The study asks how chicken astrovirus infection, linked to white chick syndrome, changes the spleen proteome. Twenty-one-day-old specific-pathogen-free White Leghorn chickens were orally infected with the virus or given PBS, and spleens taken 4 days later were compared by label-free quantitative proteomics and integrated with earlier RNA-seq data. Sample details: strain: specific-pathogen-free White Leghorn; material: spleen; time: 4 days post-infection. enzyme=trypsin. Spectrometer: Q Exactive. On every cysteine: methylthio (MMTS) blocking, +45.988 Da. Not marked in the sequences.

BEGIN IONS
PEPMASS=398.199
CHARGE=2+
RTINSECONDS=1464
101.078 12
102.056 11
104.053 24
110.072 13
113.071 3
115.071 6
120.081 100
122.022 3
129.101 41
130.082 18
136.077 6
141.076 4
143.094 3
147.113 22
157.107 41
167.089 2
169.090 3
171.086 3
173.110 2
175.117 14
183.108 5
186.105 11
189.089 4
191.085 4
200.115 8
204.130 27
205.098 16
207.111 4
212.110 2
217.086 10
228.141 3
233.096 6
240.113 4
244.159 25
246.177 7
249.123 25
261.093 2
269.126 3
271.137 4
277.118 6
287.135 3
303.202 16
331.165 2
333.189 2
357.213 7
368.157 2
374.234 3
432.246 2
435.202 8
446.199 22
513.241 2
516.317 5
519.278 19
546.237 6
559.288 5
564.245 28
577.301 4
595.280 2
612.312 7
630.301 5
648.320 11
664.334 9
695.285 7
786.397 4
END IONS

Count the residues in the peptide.
Residues: 7.

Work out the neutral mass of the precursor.
Subtract 1.00728 from the m/z and multiply the result by 2: 794.383 Da.

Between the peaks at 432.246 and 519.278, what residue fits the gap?
The difference is 87.032, which corresponds to serine (S), residue mass 87.032.

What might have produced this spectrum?
1. FESEVGK (confidence 99%)

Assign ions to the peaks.
| m/z | ion |
|---|---|
| 147.113 | y1+ |
| 303.202 | y3+ |
| 432.246 | y4+ |
| 519.278 | y5+ |
| 648.320 | y6+ |
| 277.118 | b2+ |
| 129.101 | y1-H2O+ |
| 249.123 | a2+ |
| 102.056 | imm(E) |
| 120.081 | imm(F) |

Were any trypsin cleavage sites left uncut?
There are none.

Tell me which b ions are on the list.
b2.

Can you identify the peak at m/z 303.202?
The m/z 303.202 peak is y3+, meaning the last 3 residues (VGK), charge 1+.